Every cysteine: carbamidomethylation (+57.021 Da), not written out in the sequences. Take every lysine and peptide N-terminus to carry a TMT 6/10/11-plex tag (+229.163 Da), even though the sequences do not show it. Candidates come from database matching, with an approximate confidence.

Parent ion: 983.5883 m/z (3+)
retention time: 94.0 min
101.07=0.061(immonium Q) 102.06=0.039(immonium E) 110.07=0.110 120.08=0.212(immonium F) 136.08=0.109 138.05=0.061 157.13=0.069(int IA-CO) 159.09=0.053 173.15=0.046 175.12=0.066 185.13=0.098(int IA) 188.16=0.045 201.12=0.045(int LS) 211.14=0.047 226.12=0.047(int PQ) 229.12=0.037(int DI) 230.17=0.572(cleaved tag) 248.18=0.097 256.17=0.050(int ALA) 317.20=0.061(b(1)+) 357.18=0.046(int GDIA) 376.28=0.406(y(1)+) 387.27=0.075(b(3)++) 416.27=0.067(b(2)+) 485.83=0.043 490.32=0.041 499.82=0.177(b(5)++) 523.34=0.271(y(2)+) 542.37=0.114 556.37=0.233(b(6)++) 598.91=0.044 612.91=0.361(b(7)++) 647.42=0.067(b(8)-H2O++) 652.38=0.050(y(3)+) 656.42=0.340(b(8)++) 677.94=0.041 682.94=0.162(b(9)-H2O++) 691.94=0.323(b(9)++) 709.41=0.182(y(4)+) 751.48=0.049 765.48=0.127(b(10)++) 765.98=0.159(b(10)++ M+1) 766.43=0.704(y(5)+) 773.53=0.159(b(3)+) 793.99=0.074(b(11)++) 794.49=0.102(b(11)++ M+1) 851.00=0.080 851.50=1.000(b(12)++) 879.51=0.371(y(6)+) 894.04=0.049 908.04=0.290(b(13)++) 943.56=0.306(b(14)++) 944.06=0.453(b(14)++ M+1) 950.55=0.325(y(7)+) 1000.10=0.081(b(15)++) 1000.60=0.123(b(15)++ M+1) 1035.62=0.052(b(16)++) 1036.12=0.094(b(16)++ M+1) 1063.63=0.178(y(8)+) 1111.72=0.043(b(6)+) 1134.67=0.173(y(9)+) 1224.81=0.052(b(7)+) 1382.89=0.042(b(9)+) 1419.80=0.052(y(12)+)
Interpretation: SVKPQILSAFGDIALAIGGEFK (confidence 0.99)
Chemical formula: C129[13C]12H229N28[15N]3O36
Calculated mass: 2947.7355 Da
Precursor mass error: +2.6 ppm
Share of listed intensity explained: 89%
Backbone bonds with an ion: 20 of 21
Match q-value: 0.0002
Source protein: Karyopherin (importin) beta 1 (KPNB1, A0A669CEL7)
Observed mass: 2947.743 Da
Residues the ladder does not order: P4-Q5

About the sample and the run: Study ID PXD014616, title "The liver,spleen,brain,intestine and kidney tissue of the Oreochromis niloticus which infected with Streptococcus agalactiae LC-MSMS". The sample was taken from Oreochromis niloticus niloticus. Sample details: fraction: 10. Proteins were cut into peptides with trypsin. Instrument and fragmentation method: Q Exactive, HCD.